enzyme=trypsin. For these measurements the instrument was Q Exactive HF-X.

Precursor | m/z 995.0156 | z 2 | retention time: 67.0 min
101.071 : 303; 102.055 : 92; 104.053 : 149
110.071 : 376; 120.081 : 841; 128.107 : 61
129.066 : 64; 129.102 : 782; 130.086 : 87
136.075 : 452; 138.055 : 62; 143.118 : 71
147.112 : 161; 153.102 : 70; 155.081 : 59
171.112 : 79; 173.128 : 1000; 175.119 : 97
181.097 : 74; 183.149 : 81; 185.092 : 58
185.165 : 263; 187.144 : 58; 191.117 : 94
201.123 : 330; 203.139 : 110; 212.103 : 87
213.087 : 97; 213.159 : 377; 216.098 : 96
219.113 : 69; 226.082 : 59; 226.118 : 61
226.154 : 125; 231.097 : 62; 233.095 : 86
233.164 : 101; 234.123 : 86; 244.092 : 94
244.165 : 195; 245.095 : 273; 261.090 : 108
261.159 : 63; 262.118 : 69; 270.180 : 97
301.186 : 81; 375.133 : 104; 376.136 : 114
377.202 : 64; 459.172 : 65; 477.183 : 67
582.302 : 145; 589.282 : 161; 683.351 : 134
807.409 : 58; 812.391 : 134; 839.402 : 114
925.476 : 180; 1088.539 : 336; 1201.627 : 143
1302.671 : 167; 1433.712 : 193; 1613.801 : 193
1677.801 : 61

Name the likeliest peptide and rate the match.
VIVPM[Oxidation]MTLYLETPYFR
Certainty: high, 98%
Alternatives: -

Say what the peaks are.
ion	m/z
imm E	102.055
imm M	104.053
imm F	120.081
imm Y	136.075
y1	175.119
a2	185.165
b2	213.159
int PM[Oxidation]M	376.136
int PM[Oxidation]MT	477.183
y4	582.302
y5	683.351
y13-CH4SO²⁺	807.409
y6	812.391
y13²⁺	839.402
y7	925.476
y8	1088.539
y9	1201.627
y10	1302.671
y11	1433.712
y13-CH4SO	1613.801
y13	1677.801

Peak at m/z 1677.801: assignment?
The m/z 1677.801 peak is y13, meaning the last 13 residues (PMMTLYLETPYFR), charge 1+.